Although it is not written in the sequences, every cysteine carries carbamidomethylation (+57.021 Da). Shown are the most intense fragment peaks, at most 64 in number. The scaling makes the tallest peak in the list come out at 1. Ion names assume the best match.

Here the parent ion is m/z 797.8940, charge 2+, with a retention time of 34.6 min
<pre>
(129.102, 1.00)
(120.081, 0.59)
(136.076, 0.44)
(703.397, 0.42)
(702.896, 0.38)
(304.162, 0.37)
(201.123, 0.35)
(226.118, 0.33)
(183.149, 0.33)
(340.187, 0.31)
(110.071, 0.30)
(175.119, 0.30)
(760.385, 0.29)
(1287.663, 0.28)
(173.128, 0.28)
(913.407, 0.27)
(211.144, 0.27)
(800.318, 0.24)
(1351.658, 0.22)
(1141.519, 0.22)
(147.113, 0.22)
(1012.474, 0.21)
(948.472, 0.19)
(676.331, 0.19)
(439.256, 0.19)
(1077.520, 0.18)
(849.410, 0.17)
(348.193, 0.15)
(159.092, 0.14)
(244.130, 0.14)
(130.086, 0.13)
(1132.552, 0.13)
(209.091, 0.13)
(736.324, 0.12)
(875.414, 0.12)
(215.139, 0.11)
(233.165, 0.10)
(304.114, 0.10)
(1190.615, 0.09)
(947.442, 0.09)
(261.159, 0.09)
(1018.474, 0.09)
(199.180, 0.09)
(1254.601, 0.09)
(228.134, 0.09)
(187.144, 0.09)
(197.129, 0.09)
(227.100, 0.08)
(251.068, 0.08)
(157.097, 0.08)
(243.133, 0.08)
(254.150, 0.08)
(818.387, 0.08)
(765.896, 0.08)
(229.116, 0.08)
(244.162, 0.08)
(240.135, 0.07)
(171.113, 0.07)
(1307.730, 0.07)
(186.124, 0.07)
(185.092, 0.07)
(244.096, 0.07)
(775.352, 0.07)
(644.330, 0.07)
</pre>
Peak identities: 175.12 (y1+), 304.16 (y2+), 800.32 (y6+), 913.41 (y7+), 1012.47 (y8+), 1141.52 (y9+), 1254.60 (y10+), 1351.66 (y11+), 676.33 (y11++), 244.13 (b2+), 736.32 (y6-CH4SO+), 849.41 (y7-CH4SO+), 948.47 (y8-CH4SO+), 1077.52 (y9-CH4SO+), 1287.66 (y11-CH4SO+), 644.33 (y11-CH4SO++), 226.12 (b2-H2O+), 227.10 (b2-NH3+), 765.90 (parent-CH4SO++), 340.19 (internal-PLE), 439.26 (internal-PLEV), 120.08 (Imm-F)
Peptide: DKPLEVLSM(ox)FDER, probability 99%
PTMs: oxidation on M9; Formula: C69H111N17O24S; Matched intensity: 40%; Backbone bonds with an ion: 8 of 12; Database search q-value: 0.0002; Protein: Uncharacterized protein (PMEA_00004039, A0AAU9WDZ7); Residues: 87-99; Measured neutral mass: 1593.773 Da; Order taken from the database: D1-K2, S8-D11

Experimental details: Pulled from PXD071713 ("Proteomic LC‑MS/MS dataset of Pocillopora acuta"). The origin of the sample is Pocillopora acuta. Sample details: material: whole larvae (pool of 10); time: stage 4 settler. Proteolytic enzyme: trypsin. Instrument used: Q Exactive HF. Fragmentation used: HCD.